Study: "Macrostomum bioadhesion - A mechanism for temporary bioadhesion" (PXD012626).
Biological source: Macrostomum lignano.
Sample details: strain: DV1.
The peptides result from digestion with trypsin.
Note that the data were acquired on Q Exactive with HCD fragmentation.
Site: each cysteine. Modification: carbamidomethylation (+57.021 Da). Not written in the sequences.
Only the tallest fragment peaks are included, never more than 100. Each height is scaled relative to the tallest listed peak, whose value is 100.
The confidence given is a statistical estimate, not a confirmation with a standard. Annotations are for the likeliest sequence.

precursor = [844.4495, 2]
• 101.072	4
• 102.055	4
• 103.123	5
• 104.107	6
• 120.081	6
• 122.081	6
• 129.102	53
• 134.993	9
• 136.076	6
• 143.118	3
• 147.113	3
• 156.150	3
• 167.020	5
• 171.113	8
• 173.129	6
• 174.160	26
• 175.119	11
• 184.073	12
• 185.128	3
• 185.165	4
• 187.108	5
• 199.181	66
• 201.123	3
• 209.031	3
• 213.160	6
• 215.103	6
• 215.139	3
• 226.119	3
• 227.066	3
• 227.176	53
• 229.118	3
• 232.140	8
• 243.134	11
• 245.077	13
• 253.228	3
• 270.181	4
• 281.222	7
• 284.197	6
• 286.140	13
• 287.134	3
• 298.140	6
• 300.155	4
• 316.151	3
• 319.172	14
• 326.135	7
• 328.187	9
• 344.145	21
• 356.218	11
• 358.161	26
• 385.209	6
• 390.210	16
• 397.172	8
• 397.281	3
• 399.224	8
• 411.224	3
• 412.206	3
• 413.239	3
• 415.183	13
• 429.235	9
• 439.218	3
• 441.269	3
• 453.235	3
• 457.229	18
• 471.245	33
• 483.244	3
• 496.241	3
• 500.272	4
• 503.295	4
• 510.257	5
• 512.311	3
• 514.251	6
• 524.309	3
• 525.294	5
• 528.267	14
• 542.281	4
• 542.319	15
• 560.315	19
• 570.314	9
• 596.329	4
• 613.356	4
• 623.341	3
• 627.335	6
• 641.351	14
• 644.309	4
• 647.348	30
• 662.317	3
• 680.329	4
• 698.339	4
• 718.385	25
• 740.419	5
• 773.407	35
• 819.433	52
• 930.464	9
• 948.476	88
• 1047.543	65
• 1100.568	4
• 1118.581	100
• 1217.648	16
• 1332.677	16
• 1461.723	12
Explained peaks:
175.119	y1
232.140	y2
319.172	y3
390.210	y4
503.295	y5
560.315	y6
647.348	y7
718.385	y8
819.433	y9
948.476	y10
1047.543	y11
1118.581	y12
1217.648	y13
1332.677	y14
1461.723	y15
227.176	b2
356.218	b3
471.245	b4
570.314	b5
641.351	b6
740.419	b7
930.464	y10-H2O
1100.568	y12-H2O
453.235	b4-H2O
623.341	b6-H2O
199.181	a2
542.319	a5
613.356	a6
143.118	int(VA-CO)
171.113	int(VA)
185.128	int(LA)
187.108	int(DV-CO)
201.123	int(VE-CO)
215.103	int(DV)
215.139	int(LE-CO)
227.066	int(ED-H2O)
229.118	int(VE)
243.134	int(LE)
245.077	int(ED)
270.181	int(VAV)
286.140	int(DVA)
300.155	int(AVE)
326.135	int(EDV-H2O)
344.145	int(EDV)
358.161	int(LED)
385.209	int(DVAV)
399.224	int(VAVE)
415.183	int(EDVA)
457.229	int(LEDV)
102.055	imm(E)
Possible identities:
#1 LLEDVAVETASGLASGR (high)
Chemical formula: C71H122N20O27
Theoretical neutral mass: 1686.8788 Da
Cleavages seen: 15 of 16